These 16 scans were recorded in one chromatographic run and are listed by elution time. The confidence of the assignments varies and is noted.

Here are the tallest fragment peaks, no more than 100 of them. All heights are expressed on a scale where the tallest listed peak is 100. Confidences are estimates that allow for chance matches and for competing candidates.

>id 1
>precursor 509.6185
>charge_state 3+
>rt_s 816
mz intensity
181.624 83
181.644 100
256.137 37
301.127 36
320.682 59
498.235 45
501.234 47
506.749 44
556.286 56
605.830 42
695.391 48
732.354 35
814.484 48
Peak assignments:
  814.48 y8
  695.39 y13 2+
  301.13 b2 +HY
  506.75 b9 2+
  556.29 b10 2+ +V
  605.83 b11 2+ +V
  498.24 b9-NH3 2+
Sequences that fit: {"HYGVAK[Carbamidomethyl]NANVVAVK": 0.35, "another sequence or form": 0.65}
Neutral mass: 1525.834 Da

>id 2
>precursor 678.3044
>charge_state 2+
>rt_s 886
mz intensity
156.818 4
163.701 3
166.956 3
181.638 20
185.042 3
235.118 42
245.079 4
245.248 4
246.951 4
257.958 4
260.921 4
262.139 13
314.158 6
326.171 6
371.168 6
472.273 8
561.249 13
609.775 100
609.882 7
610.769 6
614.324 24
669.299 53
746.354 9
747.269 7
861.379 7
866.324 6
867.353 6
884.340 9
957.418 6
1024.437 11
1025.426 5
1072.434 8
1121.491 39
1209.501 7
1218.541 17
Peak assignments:
  262.14 y2 +DK
  472.27 y4 +PL
  746.35 y6 +NC[Carbamidomethyl]
  861.38 y7 +D
  1024.44 y8 +Y
  1121.49 y9 +P
  561.25 y9 2+
  1218.54 y10 +P
  609.78 y10 2+
  235.12 b2 +HP
  884.34 b7
  1209.50 b10 +PLD
  314.16 b3-H2O
  866.32 b7-H2O
  669.30 precursor-H2O 2+
  326.17 internal-PLD
Sequences that fit: {"HPPYDNC[Carbamidomethyl]PLDK": 0.99}
Neutral mass: 1354.594 Da; Specificity: one end was not made by the enzyme; Order not shown by the fragments: N6-C7, P8-L9

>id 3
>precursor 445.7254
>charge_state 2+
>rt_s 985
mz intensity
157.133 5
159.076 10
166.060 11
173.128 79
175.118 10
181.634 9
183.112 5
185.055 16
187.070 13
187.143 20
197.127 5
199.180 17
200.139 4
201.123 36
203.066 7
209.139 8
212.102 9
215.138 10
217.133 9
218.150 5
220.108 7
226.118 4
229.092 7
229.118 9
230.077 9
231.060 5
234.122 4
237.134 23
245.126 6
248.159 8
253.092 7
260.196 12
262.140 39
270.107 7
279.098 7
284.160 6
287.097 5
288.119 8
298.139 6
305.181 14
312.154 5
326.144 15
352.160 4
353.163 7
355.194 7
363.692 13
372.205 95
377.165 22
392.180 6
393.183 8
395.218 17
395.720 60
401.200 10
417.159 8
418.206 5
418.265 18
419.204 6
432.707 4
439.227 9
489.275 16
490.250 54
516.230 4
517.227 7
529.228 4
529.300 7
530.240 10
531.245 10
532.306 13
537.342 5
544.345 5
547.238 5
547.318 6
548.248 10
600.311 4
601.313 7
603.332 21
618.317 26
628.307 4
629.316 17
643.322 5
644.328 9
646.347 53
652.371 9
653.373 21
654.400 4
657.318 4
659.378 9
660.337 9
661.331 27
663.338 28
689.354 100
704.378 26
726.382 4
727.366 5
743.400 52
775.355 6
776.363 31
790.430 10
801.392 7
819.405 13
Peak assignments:
  262.14 y2 +DK
  377.17 y3 +D
  490.25 y4 +L
  603.33 y5 +I
  704.38 y6 +T
  819.41 y7 +D
  187.07 b2 +AD
  288.12 b3 +T
  401.20 b4 +I
  629.32 b6 +LD
  801.39 y7-H2O
  270.11 b3-H2O
  159.08 a2
  601.31 a6
Sequences that fit: {"ADTILDDK": 0.99}
Neutral mass: 889.436 Da; Specificity: one end was not made by the enzyme; Order not shown by the fragments: D7-K8

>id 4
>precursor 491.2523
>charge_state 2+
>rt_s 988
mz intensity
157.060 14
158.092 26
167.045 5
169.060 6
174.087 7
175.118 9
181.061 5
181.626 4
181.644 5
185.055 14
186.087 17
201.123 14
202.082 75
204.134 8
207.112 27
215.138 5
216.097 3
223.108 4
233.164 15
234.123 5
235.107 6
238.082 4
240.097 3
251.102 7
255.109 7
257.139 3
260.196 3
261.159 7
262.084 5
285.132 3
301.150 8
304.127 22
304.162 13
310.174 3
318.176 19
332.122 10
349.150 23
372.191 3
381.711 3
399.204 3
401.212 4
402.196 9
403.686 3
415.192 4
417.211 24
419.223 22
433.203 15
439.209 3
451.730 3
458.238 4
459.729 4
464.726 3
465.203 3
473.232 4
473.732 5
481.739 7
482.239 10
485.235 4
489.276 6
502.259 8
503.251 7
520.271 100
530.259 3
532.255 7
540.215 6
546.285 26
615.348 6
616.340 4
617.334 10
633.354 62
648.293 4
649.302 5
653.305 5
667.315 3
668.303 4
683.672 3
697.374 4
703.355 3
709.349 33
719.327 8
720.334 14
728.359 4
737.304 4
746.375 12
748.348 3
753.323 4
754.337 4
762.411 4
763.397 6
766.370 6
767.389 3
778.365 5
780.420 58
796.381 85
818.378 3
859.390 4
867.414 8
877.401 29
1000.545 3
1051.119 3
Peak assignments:
  204.13 y2 +GK
  318.18 y3 +N
  419.22 y4 +T
  520.27 y5 +T
  633.35 y6 +L
  780.42 y7 +F
  202.08 b2 +SN
  349.15 b3 +F
  778.37 b7
  301.15 y3-NH3
  401.21 y4-H2O
  402.20 y4-NH3
  502.26 y5-H2O
  615.35 y6-H2O
  762.41 y7-H2O
  763.40 y7-NH3
  381.71 y7-H2O 2+
  185.06 b2-NH3
  332.12 b3-NH3
  174.09 a2
  215.14 internal-LT
  216.10 internal-TN
  233.16 internal-FL-CO
  261.16 internal-FL
Sequences that fit: {"SNFLTTNGK": 0.99}
Neutral mass: 980.490 Da; Order not shown by the fragments: S1-N2, G8-K9

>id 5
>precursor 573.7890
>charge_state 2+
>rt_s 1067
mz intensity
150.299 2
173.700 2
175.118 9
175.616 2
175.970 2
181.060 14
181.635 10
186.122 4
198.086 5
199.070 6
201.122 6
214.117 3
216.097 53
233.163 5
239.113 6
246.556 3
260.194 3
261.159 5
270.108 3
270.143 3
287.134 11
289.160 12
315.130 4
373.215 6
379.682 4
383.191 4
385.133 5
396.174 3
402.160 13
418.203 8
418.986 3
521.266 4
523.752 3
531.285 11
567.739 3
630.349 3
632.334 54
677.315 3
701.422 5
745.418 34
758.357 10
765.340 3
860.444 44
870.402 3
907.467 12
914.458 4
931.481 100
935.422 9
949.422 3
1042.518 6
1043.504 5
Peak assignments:
  175.12 y1 +R
  289.16 y2 +N
  418.20 y3 +E
  531.29 y4 +I
  632.33 y5 +T
  745.42 y6 +I
  373.22 y6 2+
  860.44 y7 +D
  931.48 y8 +A
  216.10 b2 +SQ
  287.13 b3 +A
  402.16 b4 +D
  914.46 y8-NH3
  1042.52 y9-NH3
  521.27 y9-H2O 2+
  198.09 b2-H2O
  199.07 b2-NH3
  270.11 b3-NH3
  385.13 b4-NH3
  315.13 internal-QAD
Sequences that fit: {"SQADITIENR": 0.99}
Neutral mass: 1145.563 Da; Specificity: one end was not made by the enzyme; Order not shown by the fragments: S1-Q2

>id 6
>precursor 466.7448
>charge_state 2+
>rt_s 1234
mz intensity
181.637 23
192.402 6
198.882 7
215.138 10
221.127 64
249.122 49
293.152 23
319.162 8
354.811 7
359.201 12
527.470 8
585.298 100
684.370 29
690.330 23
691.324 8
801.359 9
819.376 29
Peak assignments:
  359.20 y3 +SPR
  585.30 y5 +PE
  293.15 y5 2+
  684.37 y6 +V
  249.12 b2 +TF
  221.13 a2
Sequences that fit: {"TFVPESPR": 0.70, "another sequence or form": 0.30}
Neutral mass: 931.475 Da

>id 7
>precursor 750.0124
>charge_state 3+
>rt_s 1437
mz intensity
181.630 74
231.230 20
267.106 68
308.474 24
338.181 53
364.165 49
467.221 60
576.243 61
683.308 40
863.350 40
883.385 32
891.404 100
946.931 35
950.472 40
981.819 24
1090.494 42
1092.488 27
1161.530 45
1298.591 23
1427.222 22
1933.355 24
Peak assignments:
  364.17 y3 +GC[Carbamidomethyl]K
  576.24 y5 +PD
  863.35 y8 +DTA
  1090.49 y10 +NI
  1161.53 y11 +A
  1298.59 y12 +H
  891.40 y17 2+
  683.31 y19 3+ +HE
  338.18 b3 +SLH
  467.22 b4 +E
  950.47 b9
  946.93 y18-H2O 2+
  267.11 internal-HE
Sequences that fit: {"SLHEPTDAVHANIDTAPDGC[Carbamidomethyl]K": 0.90}
Neutral mass: 2247.015 Da; Specificity: one end was not made by the enzyme; Order not shown by the fragments: S1-L2, P5-V9, N12-I13, D14-A16, P17-D18, G19-K21

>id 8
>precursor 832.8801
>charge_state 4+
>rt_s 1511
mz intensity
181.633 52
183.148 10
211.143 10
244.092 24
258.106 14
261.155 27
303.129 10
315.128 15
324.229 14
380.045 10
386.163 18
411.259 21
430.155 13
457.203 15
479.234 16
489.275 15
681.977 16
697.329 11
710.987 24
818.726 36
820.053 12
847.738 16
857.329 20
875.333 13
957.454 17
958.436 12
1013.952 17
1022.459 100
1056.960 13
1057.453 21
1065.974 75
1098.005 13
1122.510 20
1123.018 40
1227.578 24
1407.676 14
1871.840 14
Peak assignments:
  261.16 y2 +NK
  489.28 y4 +LN[Deamidated]
  957.45 y8
  479.23 y8 2+
  1407.68 y12
  1022.46 y18 2+
  681.98 y18 3+
  1065.97 y19 2+ +S
  710.99 y19 3+
  1122.51 y20 2+ +L
  1227.58 y22 2+ +PL
  818.73 y22 3+
  847.74 y23 3+ +S
  258.11 b3 +AAD
  386.16 b4 +Q
  457.20 b5 +A
  875.33 b9
  1013.95 y18-NH3 2+
  1056.96 y19-H2O 2+
  1057.45 y19-NH3 2+
  857.33 b9-H2O
  183.15 internal-PL-CO
  211.14 internal-PL
  244.09 internal-DQ
  315.13 internal-ADQ
  324.23 internal-PLL
  411.26 internal-SPLL
  430.16 internal-DQAD
  1123.02 y20 2+ isotope
Sequences that fit: {"AADQADESSPLLSPSNSNHPSEHPQQDLN[Deamidated]NK": 0.75, "another sequence or form": 0.25}
Neutral mass: 3327.491 Da

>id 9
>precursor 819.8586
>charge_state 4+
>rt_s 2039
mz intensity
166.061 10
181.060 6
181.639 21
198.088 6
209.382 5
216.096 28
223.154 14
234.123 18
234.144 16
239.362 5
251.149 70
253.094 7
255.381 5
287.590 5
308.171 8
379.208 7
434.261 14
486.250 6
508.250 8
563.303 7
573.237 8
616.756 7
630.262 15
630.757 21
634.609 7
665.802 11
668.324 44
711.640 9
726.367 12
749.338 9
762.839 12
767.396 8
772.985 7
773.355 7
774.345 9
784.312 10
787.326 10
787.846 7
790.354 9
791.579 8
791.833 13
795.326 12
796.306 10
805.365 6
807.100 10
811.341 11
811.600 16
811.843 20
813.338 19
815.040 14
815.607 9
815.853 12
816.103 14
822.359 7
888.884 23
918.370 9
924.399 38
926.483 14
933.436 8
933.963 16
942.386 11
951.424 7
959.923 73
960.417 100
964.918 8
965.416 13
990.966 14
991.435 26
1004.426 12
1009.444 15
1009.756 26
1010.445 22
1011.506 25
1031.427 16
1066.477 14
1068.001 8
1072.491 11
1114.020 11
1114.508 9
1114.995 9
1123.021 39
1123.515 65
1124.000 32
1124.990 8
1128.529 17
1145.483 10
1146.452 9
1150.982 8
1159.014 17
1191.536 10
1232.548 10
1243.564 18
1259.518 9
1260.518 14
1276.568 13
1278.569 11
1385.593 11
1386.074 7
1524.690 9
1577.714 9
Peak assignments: none
Sequences that fit: no confident match
Neutral mass: 3275.405 Da

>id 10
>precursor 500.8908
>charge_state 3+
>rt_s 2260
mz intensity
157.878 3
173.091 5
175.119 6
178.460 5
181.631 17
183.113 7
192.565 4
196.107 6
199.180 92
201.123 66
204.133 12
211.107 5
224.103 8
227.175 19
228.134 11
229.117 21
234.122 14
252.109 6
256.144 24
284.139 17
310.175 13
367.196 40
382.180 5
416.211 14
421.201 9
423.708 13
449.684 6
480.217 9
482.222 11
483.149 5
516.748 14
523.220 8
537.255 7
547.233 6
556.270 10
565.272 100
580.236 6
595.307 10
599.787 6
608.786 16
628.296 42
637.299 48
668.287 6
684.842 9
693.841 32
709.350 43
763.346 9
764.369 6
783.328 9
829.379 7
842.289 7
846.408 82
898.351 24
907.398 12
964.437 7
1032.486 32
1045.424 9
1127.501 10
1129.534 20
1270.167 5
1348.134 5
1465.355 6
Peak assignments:
  204.13 y2 +GK
  416.21 y4 +PD
  668.29 y6 +DH
  783.33 y7 +D
  898.35 y8 +N[Deamidated]
  449.68 y8 2+
  1045.42 y9 +F
  523.22 y9 2+
  580.24 y10 2+ +N
  229.12 b2 +DL
  211.11 b2-H2O
  201.12 a2
Sequences that fit: {"DLLNFN[Deamidated]DDHPDGK": 0.95}
Neutral mass: 1499.651 Da; Order not shown by the fragments: D1-L2, D8-H9, P10-D11, G12-K13

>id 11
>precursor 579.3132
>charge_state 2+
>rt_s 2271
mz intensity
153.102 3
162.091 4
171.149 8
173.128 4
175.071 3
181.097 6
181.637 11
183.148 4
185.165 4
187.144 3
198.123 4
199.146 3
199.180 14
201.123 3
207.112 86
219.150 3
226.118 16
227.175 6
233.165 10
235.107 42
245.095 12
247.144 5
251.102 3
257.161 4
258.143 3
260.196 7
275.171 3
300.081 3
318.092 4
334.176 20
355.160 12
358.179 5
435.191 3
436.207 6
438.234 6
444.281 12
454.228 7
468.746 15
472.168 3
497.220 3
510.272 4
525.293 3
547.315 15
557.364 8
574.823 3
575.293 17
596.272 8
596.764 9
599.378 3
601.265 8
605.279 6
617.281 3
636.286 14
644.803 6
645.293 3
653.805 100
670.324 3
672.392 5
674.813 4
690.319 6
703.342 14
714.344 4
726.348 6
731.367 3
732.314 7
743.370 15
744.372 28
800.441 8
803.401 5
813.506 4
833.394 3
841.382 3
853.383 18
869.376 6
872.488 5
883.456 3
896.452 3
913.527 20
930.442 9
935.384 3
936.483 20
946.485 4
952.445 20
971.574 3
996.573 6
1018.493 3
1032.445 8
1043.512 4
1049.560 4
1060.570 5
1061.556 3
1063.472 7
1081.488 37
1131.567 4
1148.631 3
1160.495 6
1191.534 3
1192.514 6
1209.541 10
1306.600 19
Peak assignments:
  260.20 y2 +IK
  444.28 y4 +PS
  557.36 y5 +L
  672.39 y6 +D
  800.44 y7 +Q
  913.53 y8 +L
  1060.57 y9 +M[Oxidation]
  245.10 b2 +PM[Oxidation]
  358.18 b3 +L
  601.27 b5 +QD
  714.34 b6 +L
  996.57 y9-CH4SO
  181.10 b2-CH4SO
  547.32 precursor-CH4SO 2+
Sequences that fit: {"PM[Oxidation]LQDLPSIK": 0.85, "another sequence or form": 0.15}
Neutral mass: 1156.612 Da; Order not shown by the fragments: P7-S8, I9-K10

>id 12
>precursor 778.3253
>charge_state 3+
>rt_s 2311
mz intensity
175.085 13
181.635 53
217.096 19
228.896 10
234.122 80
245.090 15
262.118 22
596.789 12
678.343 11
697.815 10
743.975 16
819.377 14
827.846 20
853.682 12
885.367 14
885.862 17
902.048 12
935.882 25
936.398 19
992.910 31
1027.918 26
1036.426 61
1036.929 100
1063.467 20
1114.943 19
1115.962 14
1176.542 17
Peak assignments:
  1063.47 y9
  1176.54 y10 +L
  697.82 y12 2+ +SM
  827.85 y14 2+ +ME
  885.37 y15 2+ +D
  935.88 y16 2+ +T
  992.91 y17 2+ +N
  1036.43 y18 2+ +S
  262.12 b2 +NF
  1027.92 y18-NH3 2+
  245.09 b2-NH3
  234.12 a2
  885.86 y15 2+ isotope
  1036.93 y18 2+ isotope
Sequences that fit: {"NFSNTDMESMLDEEGRENSK": 0.90}
Neutral mass: 2331.954 Da; Specificity: one end was not made by the enzyme; Order not shown by the fragments: N1-F2, M7-E8, S9-M10, D12-K20

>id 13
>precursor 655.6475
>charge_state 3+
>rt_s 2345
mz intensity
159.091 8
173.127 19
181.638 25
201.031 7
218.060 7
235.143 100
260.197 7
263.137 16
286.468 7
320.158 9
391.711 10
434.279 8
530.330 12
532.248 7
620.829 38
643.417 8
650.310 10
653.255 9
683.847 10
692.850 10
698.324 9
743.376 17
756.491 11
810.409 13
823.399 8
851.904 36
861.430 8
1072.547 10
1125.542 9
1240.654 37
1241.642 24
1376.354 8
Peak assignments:
  260.20 y2 +LK
  1072.55 y9
  1240.65 y11 +PA
  620.83 y11 2+
  692.85 y13 2+ +GS
  743.38 y14 2+ +T
  823.40 y15 2+ +C[Carbamidomethyl]
  851.90 y16 2+ +G
  263.14 b2 +YV
  320.16 b3 +G
  683.85 y13-H2O 2+
  235.14 a2
  218.06 internal-GC[Carbamidomethyl]
  159.09 immonium W
Sequences that fit: {"YVGC[Carbamidomethyl]TGSPAGSHTIMWLK": 0.90}
Neutral mass: 1963.921 Da; Order not shown by the fragments: Y1-V2, G6-S7, P8-A9, G10-W16, L17-K18

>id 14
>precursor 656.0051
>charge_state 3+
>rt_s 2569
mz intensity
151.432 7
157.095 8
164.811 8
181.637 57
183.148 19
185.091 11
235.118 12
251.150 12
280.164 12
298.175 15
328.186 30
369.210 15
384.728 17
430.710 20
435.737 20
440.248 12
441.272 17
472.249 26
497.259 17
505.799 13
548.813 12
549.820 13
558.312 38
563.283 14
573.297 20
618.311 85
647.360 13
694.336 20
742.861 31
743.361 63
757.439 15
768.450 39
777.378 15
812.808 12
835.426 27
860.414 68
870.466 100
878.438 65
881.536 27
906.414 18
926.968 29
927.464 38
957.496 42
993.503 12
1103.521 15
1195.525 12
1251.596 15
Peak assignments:
  563.28 y5
  860.41 y8 +PAE
  430.71 y8 2+
  694.34 y12 2+
  742.86 y13 2+ +P
  878.44 y16 2+ +SLA
  926.97 y17 2+ +P
  618.31 y17 3+
  298.18 b3 +IPS
  280.16 b3-H2O
  183.15 a2
  369.21 internal-PSLA
  927.46 y17 2+ isotope
Sequences that fit: {"IPSLAPHFGK[Carboxymethyl]PAEGPFDK": 0.40, "another sequence or form": 0.60}
Neutral mass: 1964.993 Da

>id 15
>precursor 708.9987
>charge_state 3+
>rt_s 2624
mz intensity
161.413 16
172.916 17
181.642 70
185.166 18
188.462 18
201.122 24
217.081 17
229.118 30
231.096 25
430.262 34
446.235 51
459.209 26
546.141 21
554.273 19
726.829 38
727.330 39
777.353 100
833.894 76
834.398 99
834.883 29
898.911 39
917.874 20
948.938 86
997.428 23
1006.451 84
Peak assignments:
  446.24 y4
  726.83 y12 2+
  777.35 y13 2+ +T
  833.89 y14 2+ +L
  948.94 y16 2+ +TE
  1006.45 y17 2+ +D
  229.12 b2 +LD
  459.21 b4 +TE
  201.12 a2
  217.08 internal-DT
  231.10 internal-TE
  727.33 y12 2+ isotope
  834.40 y14 2+ isotope
Sequences that fit: {"LDTELTMVREDNFDGVDR": 0.90}
Neutral mass: 2123.974 Da; Specificity: one end was not made by the enzyme; Order not shown by the fragments: T3-E4, M7-D14, G15-R18

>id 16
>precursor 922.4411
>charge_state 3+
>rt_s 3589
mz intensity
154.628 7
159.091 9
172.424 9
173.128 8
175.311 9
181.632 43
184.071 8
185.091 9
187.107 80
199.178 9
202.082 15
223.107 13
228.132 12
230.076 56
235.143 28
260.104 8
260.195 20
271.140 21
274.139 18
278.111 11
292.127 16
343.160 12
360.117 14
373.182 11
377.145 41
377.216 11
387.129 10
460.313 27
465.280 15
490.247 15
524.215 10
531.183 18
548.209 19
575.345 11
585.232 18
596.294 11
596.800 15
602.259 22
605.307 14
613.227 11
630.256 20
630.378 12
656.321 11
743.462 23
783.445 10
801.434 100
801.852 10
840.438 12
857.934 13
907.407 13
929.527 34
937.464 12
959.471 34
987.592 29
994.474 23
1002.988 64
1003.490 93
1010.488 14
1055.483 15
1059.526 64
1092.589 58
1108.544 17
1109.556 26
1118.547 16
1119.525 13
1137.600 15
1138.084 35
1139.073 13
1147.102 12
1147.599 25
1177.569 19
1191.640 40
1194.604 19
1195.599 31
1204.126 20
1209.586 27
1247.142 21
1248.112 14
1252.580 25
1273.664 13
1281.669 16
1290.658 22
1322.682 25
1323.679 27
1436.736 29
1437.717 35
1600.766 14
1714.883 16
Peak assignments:
  260.20 y2 +LK
  460.31 y4 +SL
  575.35 y5 +D
  801.43 y7 +PE
  929.53 y8 +K
  1092.59 y9 +Y
  1322.68 y11 +MV
  1436.74 y12 +N
  959.47 y16 2+
  1002.99 y17 2+ +S
  1059.53 y18 2+ +I
  1194.60 y21 2+ +NGV
  230.08 b2 +ND
  377.15 b3 +F
  548.21 b5 +NG
  994.47 y17-NH3 2+
  360.12 b3-NH3
  531.18 b5-NH3
  630.26 b6-NH3
  202.08 a2
  271.14 internal-NGV
  292.13 internal-SGF
  1003.49 y17 2+ isotope
  1323.68 y11 isotope
Sequences that fit: {"NDFNGVISGFNYNMVYKPEDSLLK with an M+1 precursor": 0.20, "NDFNGVISGFNYN[Deamidated]MVYKPEDSLLK": 0.10, "NDFN[Deamidated]GVISGFNYNMVYKPEDSLLK": 0.10, "another sequence or form": 0.60}
Neutral mass: 2764.301 Da (M+1 peak)

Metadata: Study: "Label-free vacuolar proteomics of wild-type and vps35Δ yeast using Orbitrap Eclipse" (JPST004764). The sample material stems from Saccharomyces cerevisiae. Sample conditions: strain: BY4741; material: isolated vacuoles; genotype: vps35 deletion; time: stationary phase. The digesting enzyme was trypsin. Measured on Orbitrap Eclipse (HCD).